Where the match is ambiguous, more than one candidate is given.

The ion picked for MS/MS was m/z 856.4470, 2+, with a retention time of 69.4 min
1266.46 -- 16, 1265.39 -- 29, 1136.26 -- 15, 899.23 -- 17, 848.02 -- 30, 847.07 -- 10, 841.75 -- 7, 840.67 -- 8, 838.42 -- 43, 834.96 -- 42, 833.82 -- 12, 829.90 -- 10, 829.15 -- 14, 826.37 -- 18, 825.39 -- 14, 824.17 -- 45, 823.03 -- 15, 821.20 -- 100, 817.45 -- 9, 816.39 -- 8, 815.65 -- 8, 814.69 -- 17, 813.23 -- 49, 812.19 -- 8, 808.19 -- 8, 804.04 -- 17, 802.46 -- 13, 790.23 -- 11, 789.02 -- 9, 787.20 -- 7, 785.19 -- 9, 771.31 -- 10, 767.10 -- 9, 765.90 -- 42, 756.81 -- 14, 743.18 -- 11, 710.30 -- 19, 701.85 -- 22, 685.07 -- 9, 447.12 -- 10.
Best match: (tmt)-ESPAAQPLLEHQY
Estimated confidence: 99%
Competing matches: none in contention
Calculated mass: 1710.8780 Da
Error: +0.9 ppm
Source protein: Pecanex-like protein 3 (PCNX3, Q9H6A9)
Residues: 2022-2034
Protein's organism: Homo sapiens
Stretches of unproven order: E1-A5, L8-E10
Peak annotations:
447.12,y3
685.07,b5
701.85,b11++
765.90,b12++
785.19,y6-NH3 or a6
802.46,y6
813.23,b6
847.07,precursor-H2O++
899.23,y7
1265.39,b10

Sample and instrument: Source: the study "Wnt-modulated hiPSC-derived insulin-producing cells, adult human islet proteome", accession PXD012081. Source organism: Homo sapiens. Sample details: run type: fraction series; material: hiPSC-derived pancreatic endocrine cells and adult pancreatic islets (mixed in TMT pool); extract: basic pH reversed-phase peptide fraction. Digestion enzyme: trypsin. These are CID spectra acquired on Orbitrap Fusion. Fragment tolerance: 0.5 m/z.